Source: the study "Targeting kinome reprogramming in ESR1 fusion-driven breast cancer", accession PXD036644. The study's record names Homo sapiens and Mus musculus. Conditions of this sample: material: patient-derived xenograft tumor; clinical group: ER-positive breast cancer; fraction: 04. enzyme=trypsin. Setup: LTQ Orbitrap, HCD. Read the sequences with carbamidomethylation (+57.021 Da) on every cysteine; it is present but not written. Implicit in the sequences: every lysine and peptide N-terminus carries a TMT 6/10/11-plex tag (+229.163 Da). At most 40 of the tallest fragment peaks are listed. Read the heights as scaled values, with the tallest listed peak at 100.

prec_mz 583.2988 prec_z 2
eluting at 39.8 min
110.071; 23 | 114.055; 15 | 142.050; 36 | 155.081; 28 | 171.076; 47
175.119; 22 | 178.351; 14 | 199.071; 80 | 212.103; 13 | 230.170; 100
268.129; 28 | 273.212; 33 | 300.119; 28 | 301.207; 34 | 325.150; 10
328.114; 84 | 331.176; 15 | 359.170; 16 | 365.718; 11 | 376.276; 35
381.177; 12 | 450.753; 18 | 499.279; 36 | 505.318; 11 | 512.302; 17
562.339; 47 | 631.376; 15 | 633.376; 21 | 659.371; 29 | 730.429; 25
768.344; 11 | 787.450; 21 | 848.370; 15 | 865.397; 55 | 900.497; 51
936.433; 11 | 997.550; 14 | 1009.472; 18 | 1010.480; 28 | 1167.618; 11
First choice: APGGFMSNR
Conf.: 99%
Mods: only the fixed ones
Monoisotopic mass: 1164.5913 Da
Explained intensity: 32%
Neutral mass: 1164.583 Da
Annotated peaks:
m/z 175.119: y1
m/z 212.103: PGG internal
m/z 230.170: cleaved tag
m/z 273.212: a1
m/z 301.207: b1
m/z 359.170: y3-NH3
m/z 512.302: b4
m/z 631.376: a5
m/z 659.371: b5
m/z 768.344: y7
m/z 848.370: y8-NH3
m/z 865.397: y8